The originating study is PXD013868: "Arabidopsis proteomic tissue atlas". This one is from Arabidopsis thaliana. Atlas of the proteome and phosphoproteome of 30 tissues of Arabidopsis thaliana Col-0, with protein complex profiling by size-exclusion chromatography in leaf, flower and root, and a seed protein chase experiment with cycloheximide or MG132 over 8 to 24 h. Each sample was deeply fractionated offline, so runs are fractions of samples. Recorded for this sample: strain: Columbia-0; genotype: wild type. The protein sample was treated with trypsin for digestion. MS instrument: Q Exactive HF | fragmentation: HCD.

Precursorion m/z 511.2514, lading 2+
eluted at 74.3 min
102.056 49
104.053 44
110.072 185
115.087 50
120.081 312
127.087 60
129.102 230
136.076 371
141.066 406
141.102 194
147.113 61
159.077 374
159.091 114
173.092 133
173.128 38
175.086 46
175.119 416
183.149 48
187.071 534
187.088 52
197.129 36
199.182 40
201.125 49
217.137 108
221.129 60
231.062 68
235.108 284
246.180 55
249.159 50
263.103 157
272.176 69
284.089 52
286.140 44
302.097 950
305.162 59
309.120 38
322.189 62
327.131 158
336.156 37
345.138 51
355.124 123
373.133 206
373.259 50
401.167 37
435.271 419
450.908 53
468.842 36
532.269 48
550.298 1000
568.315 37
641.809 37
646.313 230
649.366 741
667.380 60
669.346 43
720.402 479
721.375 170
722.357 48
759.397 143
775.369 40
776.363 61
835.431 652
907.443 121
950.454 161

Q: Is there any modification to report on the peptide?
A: No reportable modification.

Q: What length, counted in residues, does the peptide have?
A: It has 9 residues.

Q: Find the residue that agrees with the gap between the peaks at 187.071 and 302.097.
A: A difference of 115.026 is observed; it matches aspartate (D), residue mass 115.027.

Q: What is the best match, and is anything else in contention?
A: ADDAVDLFR
Match confidence: 0.99

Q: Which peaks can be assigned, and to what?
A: y1+ (175.119) | y2+ (322.189) | y3+ (435.271) | y4+ (550.298) | y5+ (649.366) | y6+ (720.402) | y7+ (835.431) | y8+ (950.454) | b2+ (187.071) | b3+ (302.097) | b4+ (373.133) | y2-NH3+ (305.162) | b3-H2O+ (284.089) | b4-H2O+ (355.124) | a2+ (159.077) | a4+ (345.138) | int(DD) (231.062) | int(DAV) (286.140) | int(DDAV) (401.167) | immonium F (120.081)

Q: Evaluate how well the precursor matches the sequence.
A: The calculated m/z comes out at 511.2511, for an error of +0.6 ppm.

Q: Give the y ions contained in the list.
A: y1, y2, y3, y4, y5, y6, y7 and y8.

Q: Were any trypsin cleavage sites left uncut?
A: No, none.